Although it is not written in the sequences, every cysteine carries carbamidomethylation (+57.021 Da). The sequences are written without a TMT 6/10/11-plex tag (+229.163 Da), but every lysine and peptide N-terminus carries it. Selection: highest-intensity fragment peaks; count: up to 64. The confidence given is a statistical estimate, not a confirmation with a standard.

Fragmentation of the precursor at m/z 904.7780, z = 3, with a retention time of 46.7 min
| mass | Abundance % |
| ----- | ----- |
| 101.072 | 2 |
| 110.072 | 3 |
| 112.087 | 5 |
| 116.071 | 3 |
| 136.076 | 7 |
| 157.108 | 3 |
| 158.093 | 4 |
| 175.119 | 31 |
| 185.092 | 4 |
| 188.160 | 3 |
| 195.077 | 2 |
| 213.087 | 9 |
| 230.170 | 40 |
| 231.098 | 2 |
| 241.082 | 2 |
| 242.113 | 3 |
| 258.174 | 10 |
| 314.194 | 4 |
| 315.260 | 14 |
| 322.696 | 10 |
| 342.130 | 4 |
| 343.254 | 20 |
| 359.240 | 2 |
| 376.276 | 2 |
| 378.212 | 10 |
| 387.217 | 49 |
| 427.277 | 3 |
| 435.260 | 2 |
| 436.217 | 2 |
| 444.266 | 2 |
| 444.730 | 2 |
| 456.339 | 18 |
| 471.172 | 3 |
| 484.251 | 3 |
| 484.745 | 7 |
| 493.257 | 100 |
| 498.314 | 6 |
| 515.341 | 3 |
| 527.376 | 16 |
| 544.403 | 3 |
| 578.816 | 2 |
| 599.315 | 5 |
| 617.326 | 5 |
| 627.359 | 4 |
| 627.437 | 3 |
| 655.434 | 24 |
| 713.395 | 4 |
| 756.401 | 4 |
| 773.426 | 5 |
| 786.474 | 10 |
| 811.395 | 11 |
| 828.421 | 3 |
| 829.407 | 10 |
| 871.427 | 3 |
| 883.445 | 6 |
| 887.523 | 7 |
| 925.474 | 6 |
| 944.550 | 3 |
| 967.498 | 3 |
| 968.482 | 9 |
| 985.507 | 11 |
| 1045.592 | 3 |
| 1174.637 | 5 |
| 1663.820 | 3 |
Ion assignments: 101.07: imm(Q) | 112.09: imm(R-NH3) | 136.08: imm(Y) | 157.11: y1-H2O | 158.09: y1-NH3 | 175.12: y1 | 185.09: DP-CO internal | 213.09: DP internal | 230.17: whole tag | 231.10: TE internal | 258.17: y4++ | 314.19: y2-NH3 | 315.26: a1 | 322.70: y5++ | 342.13: PDE internal | 343.25: b1 | 378.21: y6-H2O++ | 387.22: y6++ | 427.28: y3-NH3 | 436.22: y7-NH3++ | 444.73: y7++ | 456.34: b2 | 471.17: PDEE internal | 484.25: y8-H2O++ | 484.75: y8-NH3++ | 493.26: y8++ | 498.31: y4-NH3 | 515.34: y4 | 527.38: b3 | 627.36: y5-NH3 | 627.44: a4 | 655.43: b4 | 756.40: y6-NH3 | 773.43: y6 | 786.47: b5 | 871.43: y7-NH3 | 883.45: precursor-CH4SO+++ | 887.52: b6 | 944.55: b7 | 967.50: y8-H2O | 968.48: y8-NH3 | 985.51: y8 | 1045.59: b8 | 1174.64: b9 | 1663.82: b13-CH4SO
Likeliest peptide: ILAQMTGTEYM(ox)QDPDEEALRR
Match confidence: confident
Other possibilities: none in contention
Modified residues: oxidation on M11
Chemical formula: C111[13C]4H187N30[15N]O40S2
Theoretical neutral mass: 2711.3098 Da
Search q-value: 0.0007
From protein: LIM domain-binding protein 3 (Ldb3, Q9JKS4)
Species: Mus musculus
Observed mass: 2711.312 Da
Order taken from the database: Y10-D13, A18-R20

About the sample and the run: Derived from Mus musculus. Sample details: strain: C57BL/6 background; material: tibialis anterior muscle; health: mixed: healthy and Duchenne muscular dystrophy models; time: 16 weeks of age; multiplexed genotypes: wild type, mdx, mdx52 (3 mice each); fraction: IEF fraction 28. The protease here was trypsin. Precursors were fragmented using HCD; instrument: Q Exactive.